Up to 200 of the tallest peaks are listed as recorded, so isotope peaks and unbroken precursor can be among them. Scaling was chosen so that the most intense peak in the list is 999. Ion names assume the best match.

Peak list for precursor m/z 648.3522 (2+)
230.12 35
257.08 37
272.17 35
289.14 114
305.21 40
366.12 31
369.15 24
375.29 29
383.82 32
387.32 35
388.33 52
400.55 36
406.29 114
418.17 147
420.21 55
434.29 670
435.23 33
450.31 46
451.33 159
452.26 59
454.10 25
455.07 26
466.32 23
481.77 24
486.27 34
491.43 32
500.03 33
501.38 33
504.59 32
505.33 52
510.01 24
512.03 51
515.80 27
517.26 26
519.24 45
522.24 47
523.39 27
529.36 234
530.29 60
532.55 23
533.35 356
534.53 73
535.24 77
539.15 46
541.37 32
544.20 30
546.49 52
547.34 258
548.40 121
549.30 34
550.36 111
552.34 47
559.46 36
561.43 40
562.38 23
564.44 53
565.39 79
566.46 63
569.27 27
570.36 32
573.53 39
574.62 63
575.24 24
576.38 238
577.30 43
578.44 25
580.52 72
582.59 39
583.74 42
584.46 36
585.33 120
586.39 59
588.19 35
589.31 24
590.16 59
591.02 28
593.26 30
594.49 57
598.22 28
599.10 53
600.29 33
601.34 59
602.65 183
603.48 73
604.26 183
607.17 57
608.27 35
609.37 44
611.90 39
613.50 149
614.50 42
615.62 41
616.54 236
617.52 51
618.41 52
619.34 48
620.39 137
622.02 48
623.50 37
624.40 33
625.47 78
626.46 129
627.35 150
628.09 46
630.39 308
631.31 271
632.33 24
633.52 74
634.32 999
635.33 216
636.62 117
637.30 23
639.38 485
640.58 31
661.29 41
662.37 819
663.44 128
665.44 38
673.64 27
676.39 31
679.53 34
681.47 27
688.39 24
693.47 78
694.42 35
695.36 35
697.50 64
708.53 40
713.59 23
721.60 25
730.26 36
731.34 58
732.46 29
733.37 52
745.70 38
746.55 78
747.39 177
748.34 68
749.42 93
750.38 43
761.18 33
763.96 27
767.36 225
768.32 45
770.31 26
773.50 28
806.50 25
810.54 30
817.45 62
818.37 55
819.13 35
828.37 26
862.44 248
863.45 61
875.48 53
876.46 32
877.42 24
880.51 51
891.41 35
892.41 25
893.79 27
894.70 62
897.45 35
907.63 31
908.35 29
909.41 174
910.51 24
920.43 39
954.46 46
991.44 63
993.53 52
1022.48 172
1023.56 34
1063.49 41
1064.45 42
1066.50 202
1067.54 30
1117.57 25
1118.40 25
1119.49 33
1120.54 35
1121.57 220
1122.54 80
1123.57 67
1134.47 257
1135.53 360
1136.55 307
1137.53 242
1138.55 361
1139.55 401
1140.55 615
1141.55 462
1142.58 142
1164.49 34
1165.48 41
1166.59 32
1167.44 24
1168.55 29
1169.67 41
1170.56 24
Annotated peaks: y3 +LVR at 387.32; y5 +SC[Carbamidomethyl] at 634.32; y7 +LD at 862.44; b1 +[TMTpro]-E at 434.29; b3 +LD at 662.37; b5 +SC[Carbamidomethyl] at 909.41; b6 +L at 1022.48; b7 +V at 1121.57; b2-H2O at 529.36; b5-H2O at 891.41; a1 at 406.29; b2 or y4 at 547.34; b4 or y6 at 749.42; prec-H2O^2 at 639.38; b1+i at 435.23; y5+i at 635.33; b3+i at 663.44; y7+i at 863.45; b5-H2O+i at 892.41; b5+i at 910.51; b6+i at 1023.56; b7+i at 1122.54
Likeliest peptide: [TMTpro]-ELDSC[Carbamidomethyl]LVR (prob. 99%)
Elemental formula: C48[13C]7H95N13[15N]2O18S; Precursor error: +1.8 ppm; Share of listed intensity explained: 28%; Backbone bonds with an ion: 5 of 7; From protein: Golgin subfamily A member 4 (GOLGA4, Q13439); Position in protein: 1858-1865; Taxon: Homo sapiens; Measured neutral mass: 1294.690 Da; Order not fixed by the main ion series: L2-D3, S4-C5

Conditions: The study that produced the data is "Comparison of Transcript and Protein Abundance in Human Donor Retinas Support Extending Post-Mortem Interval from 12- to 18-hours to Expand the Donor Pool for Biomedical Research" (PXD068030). The specimen is from Homo sapiens. Protease used: trypsin. Instrument: Orbitrap Eclipse, CID. The fragment scans are low resolution (about ±0.5 m/z).